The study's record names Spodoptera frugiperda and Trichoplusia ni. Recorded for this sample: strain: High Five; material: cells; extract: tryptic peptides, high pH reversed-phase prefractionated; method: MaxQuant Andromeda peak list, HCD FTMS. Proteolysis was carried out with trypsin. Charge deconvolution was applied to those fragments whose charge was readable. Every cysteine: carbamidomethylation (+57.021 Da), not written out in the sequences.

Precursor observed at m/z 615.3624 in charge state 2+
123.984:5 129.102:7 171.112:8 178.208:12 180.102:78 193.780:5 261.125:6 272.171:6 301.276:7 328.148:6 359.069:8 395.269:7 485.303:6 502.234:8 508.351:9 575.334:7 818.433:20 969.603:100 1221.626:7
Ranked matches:
  IM(ox)PAILLIDSK	low
Measured neutral mass: 1228.710 Da
Peak annotations:
123.984 5 none
129.102 7 y1-H2O
171.112 8 none
178.208 12 none
180.102 78 none
193.780 5 none
261.125 6 b2
272.171 6 none
301.276 7 none
328.148 6 none
359.069 8 none
395.269 7 none
485.303 6 y9 2+
502.234 8 none
508.351 9 internal PAILL
575.334 7 y5
818.433 20 none
969.603 100 y9
1221.626 7 none